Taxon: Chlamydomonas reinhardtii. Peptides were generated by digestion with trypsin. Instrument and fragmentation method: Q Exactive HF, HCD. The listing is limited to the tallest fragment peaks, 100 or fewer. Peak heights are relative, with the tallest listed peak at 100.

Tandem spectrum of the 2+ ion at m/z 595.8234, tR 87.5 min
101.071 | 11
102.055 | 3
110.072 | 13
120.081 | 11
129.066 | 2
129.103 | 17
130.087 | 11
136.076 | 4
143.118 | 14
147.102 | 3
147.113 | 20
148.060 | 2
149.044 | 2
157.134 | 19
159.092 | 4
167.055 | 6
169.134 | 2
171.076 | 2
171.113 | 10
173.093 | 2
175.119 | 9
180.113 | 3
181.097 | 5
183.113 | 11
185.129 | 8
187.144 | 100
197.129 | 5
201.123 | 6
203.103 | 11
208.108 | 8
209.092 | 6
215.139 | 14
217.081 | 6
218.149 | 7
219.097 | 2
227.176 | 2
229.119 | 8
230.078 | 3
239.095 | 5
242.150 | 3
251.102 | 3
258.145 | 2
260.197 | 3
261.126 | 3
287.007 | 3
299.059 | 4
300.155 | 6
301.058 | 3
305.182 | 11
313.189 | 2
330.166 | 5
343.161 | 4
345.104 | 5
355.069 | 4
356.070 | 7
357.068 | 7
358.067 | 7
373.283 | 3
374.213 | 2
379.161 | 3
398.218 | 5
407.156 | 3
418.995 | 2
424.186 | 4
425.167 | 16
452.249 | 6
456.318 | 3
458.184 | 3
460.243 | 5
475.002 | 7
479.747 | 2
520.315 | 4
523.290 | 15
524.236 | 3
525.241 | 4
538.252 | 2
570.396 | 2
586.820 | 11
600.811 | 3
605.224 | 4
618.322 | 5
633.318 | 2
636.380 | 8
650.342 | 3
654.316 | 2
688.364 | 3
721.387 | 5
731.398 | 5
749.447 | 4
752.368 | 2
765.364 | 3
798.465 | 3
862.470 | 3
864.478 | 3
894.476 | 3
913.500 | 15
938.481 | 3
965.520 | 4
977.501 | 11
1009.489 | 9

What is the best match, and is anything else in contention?
1. QPTDLIAFSAK (99%)

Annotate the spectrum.
- a1, 101.071
- imm. F, 120.081
- y1-H2O, 129.103
- y1-NH3, 130.087
- y1, 147.113
- y2-NH3, 201.123
- b2-H2O, 208.108
- b2-NH3, 209.092
- y2, 218.149
- y3, 305.182
- internal TDL, 330.166
- b4-H2O, 424.186
- b4-NH3, 425.167
- y4, 452.249
- y5, 523.290
- b5-NH3, 538.252
- p-H2O^2, 586.820
- y6, 636.380
- b6-H2O, 650.342
- b7-H2O, 721.387
- y7, 749.447
- y8, 864.478
- y9, 965.520

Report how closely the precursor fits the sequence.
Calculation gives m/z 595.8244, hence an error of -1.7 ppm.

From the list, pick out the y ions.
y1, y2, y3, y4, y5, y6, y7, y8 and y9.

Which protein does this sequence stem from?
Radial spoke protein 11 (PF25, Q27YU3), residues 33 to 43.